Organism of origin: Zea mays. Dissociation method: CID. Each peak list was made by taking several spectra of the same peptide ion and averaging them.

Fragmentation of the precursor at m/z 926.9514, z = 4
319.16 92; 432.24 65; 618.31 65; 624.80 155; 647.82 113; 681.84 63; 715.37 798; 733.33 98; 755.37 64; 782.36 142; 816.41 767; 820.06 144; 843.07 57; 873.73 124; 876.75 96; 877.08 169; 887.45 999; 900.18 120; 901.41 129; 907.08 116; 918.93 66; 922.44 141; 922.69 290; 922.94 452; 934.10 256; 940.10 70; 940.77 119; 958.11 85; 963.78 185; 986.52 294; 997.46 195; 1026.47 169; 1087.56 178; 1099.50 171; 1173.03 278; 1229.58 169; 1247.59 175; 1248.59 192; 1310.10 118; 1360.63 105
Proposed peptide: KHTAPGVLSM(ox)ANAGPNTN(deam)GSQFFIC(cam)TVATPWLDGK
Chance of being right: 50%
Other possibilities: KHTAPGVLSM(ox)ANAGPN(deam)TNGSQFFIC(cam)TVATPWLDGK (confidence 30%); something else (confidence 20%)
Positional isomers that this scan does not fully resolve.
Annotated peaks under the best match:
319.16 92 = y3; 432.24 65 = y4; 618.31 65 = y5; 624.80 155 = unassigned; 647.82 113 = b13^2; 681.84 63 = unassigned; 715.37 798 = y6; 733.33 98 = b22^3; 755.37 64 = unassigned; 782.36 142 = b23^3; 816.41 767 = y7; 820.06 144 = b24^3; 843.07 57 = unassigned; 873.73 124 = unassigned; 876.75 96 = unassigned; 877.08 169 = unassigned; 887.45 999 = y8; 900.18 120 = unassigned; 901.41 129 = unassigned; 907.08 116 = b26^3; 918.93 66 = unassigned; 922.44 141 = prec-H2O^4; 922.69 290 = prec-NH3^4; 922.94 452 = prec-NH3^4 13C; 934.10 256 = unassigned; 940.10 70 = b27^3; 940.77 119 = unassigned; 958.11 85 = unassigned; 963.78 185 = b28^3; 986.52 294 = y9; 997.46 195 = b29^3; 1026.47 169 = unassigned; 1087.56 178 = y10; 1099.50 171 = b22^2; 1173.03 278 = b23^2; 1229.58 169 = b24^2; 1247.59 175 = y11; 1248.59 192 = y11 13C; 1310.10 118 = unassigned; 1360.63 105 = unassigned